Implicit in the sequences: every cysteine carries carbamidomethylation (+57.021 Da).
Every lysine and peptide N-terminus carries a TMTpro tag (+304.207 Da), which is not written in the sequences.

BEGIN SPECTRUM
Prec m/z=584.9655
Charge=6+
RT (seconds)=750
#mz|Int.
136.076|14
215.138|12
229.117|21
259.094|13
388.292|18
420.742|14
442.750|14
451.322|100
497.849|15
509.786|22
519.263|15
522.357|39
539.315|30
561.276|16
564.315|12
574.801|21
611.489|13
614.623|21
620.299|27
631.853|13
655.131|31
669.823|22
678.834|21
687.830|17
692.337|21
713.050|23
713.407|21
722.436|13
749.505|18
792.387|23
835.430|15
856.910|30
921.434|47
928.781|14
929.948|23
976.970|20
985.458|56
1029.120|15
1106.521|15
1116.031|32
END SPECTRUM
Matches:
1. SFPSYYT[-18.0106]SHVQEEQIEVEETIEAAK: 15%
2. SFPS[-18.0106]YYTSHVQEEQIEVEETIEAAK: 10%
3. SFPSYYTS[-18.0106]HVQEEQIEVEETIEAAK: 10%
4. another sequence or form: 65%
Measured neutral mass: 3503.749 Da
Assigned peaks under the best match: 136.08 [immonium Y], 215.14 [internal TI], 229.12 [internal EV], 259.09 [internal EE], 451.32 [y1], 522.36 [y2], 539.32 [b2], 669.82 [b9-H2O²⁺], 678.83 [b9²⁺], 722.44 [y4], 792.39 [b11²⁺], 856.91 [b12²⁺], 921.43 [b13²⁺], 976.97 [b14-NH3²⁺], 985.46 [b14²⁺], 1106.52 [b16²⁺]

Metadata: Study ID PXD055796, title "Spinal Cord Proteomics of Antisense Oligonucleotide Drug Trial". Organism of origin: Homo sapiens. Experimental condition: run type: fraction series; material: spinal cord tissue; extract: high-pH reversed-phase peptide fraction; fraction: 58. Proteins were digested with trypsin. Instrument and fragmentation method: Orbitrap Astral, HCD.